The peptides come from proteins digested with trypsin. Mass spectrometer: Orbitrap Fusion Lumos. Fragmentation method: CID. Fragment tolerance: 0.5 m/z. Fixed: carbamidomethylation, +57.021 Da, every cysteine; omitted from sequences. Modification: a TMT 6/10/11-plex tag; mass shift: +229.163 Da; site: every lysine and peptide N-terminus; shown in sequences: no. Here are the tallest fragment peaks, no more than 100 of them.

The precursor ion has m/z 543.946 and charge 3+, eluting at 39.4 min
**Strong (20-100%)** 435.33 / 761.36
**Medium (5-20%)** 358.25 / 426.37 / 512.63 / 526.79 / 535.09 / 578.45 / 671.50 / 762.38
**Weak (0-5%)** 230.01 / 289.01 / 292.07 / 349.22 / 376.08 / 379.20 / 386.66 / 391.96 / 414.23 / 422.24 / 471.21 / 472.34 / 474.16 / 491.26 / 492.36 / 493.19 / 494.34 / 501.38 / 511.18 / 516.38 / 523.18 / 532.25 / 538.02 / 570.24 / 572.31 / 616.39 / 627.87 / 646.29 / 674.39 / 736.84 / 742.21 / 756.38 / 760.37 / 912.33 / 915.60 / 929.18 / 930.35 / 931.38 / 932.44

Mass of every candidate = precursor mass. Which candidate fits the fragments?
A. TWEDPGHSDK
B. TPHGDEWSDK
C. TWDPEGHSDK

The answer is A. Count the b and y ions that match: 13 for A, 6 for B and 9 for C.

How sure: very high, 99%
Peaks accounted for: y1 at 376.08, y2 at 491.26, y3 at 578.45, y5^2+ at 386.66, y6^2+ at 435.33, b4 at 761.36, b6 at 915.60, b7^2+ at 526.79, y6-H2O^2+ at 426.37, y1-H2O or y4^2+ at 358.25, p-H2O^3+ at 538.02, y2 isotope at 492.36, b4 isotope at 762.38